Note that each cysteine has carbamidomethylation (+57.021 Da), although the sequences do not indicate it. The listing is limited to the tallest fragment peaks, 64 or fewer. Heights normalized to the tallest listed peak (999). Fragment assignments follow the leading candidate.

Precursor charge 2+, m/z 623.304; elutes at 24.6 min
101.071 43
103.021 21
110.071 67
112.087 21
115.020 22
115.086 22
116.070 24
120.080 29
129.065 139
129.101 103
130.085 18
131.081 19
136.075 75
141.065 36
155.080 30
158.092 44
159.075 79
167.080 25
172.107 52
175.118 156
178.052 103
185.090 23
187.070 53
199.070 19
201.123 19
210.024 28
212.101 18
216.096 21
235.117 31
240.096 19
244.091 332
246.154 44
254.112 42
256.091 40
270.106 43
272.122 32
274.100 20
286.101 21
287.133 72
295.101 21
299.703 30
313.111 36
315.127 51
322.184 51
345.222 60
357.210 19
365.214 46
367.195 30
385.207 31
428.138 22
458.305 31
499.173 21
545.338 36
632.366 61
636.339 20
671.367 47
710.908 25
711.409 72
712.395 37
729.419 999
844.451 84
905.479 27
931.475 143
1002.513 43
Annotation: y1 +R 175.12 | y2 +A 246.15 | y3 +V 345.22 | y4 +L 458.31 | y5 +S 545.34 | y6 +S 632.37 | y7 +P 729.42 | y7^2 365.21 | y8 +D 844.45 | y9 +S 931.48 | y10 +A 1002.51 | b2 +AG 129.07 | b3 +D 244.09 | b4 +A 315.13 | y1-NH3 158.09 | y7-H2O 711.41 | y7-NH3 712.40 | b6-H2O 499.17 | a2 101.07 | a3 216.10 | a4 287.13 | internal AS-CO 131.08 | internal AS-H2O 141.07 | internal AS 159.08 | internal PS-H2O 167.08 | internal PS 185.09 | internal DA 187.07 | internal SL 201.12 | internal PSS-H2O 254.11 | internal DAS-H2O 256.09 | internal PSS 272.12 | internal DAS 274.10 | internal PSSL 385.21 | R-NH3 immonium 112.09
Suggested sequence: AGDASDPSSLVAR
Match confidence: very strong, 99%
Mods: none
Molecular formula: C50H84N16O21
Intensity explained: 73%
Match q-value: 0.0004
Protein: DNA topoisomerase 1 (topA, Q9X909)
Position in protein: 223-235
Organism: Streptomyces coelicolor
Residues the ladder does not order: A1-G2

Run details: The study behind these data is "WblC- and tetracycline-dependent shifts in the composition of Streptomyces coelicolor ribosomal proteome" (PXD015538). The sample is from Streptomyces coelicolor A3(2). Conditions of this sample: strain: A3(2); material: 70S ribosome fraction; genotype: wblC deletion mutant; treatment: tetracycline; dose: 0.25 µg/ml; time: 2 h. Enzyme used for proteolysis: trypsin. Instrument: Q Exactive (fragmentation by HCD).